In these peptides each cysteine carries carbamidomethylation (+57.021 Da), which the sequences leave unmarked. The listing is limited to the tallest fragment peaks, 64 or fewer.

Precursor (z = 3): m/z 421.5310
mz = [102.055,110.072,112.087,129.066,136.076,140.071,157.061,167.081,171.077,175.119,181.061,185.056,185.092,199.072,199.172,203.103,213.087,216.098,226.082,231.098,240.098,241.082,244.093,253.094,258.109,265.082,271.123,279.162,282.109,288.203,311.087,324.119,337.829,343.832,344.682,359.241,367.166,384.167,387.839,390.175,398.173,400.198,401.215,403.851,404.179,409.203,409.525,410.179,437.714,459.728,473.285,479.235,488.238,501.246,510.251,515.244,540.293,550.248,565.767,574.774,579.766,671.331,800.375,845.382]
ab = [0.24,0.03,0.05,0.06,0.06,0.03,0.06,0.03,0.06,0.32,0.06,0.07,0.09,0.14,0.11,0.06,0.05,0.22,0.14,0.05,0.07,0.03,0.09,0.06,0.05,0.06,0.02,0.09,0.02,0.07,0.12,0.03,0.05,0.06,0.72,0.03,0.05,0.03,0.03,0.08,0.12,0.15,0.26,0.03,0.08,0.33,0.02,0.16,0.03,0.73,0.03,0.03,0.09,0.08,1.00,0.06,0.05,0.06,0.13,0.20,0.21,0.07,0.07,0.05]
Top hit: NQ[Deamidated]TTEMRPER
Certainty: 80%
Runners-up: N[Deamidated]QTTEMRPER, 20%
These differ only in where the modification sits.
Source protein: Cornulin (CRNN, Q9UBG3); Position in protein: 201-210; Precursor neutral mass: 1261.571 Da
Annotation (best match):
  510.251 y8++
  459.728 y7++
  344.682 y5++
  409.203 y6++
  175.119 y1
  401.215 y3
  102.055 immonium E
  216.098 a2
  574.774 y9++
  400.198 y6-H2O++
  226.082 b2-H2O
  565.767 y9-H2O++
  185.092 TT-H2O internal
  244.093 b2
  279.162 y4++
  501.246 y8-H2O++
  671.331 y5-NH3
  800.375 y6-NH3
  203.103 TT internal
  213.087 Q[Deamidated]T-H2O internal
  540.293 y4-NH3
  231.098 Q[Deamidated]T internal
  112.087 immonium R-NH3

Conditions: Sampled organism(s): Homo sapiens. The protease here was trypsin. Spectra were acquired by HCD fragmentation.